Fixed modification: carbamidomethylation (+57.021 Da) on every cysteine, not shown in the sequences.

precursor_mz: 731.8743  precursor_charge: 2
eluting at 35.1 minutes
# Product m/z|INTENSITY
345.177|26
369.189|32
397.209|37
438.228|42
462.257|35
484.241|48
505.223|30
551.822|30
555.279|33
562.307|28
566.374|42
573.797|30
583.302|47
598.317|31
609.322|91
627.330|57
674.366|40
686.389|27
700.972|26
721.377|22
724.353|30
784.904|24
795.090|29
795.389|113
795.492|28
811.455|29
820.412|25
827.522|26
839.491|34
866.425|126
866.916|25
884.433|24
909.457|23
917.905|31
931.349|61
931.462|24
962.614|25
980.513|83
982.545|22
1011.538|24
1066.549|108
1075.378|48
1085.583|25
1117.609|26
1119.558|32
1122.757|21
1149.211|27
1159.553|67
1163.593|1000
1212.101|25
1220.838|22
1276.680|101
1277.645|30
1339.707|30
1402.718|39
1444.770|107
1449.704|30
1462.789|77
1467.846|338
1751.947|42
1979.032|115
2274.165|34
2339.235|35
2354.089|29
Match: ADLPSLAADFVESK [firm]
Modifications: none; Monoisotopic mass: 1461.7351 Da; Error: -0.7 ppm; Bond coverage: 9 of 13; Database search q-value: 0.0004; Measured neutral mass: 1461.734 Da; Peptide ends: one end was not made by the enzyme; Stretches of unproven order: A1-D2, V11-K14
Peak labels: 1163.593 (y11); 866.425 (y8); 795.389 (y7); 1066.549 (y10); 1276.680 (y12); 609.322 (y5); 484.241 (b5); 397.209 (b4); 462.257 (y4); 555.279 (int. PSLAAD); 724.353 (y6); 345.177 (y3-H2O)

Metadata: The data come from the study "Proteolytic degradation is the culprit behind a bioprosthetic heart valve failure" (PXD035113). Taxonomy: Homo sapiens. Digest: trypsin. The data come from maXis.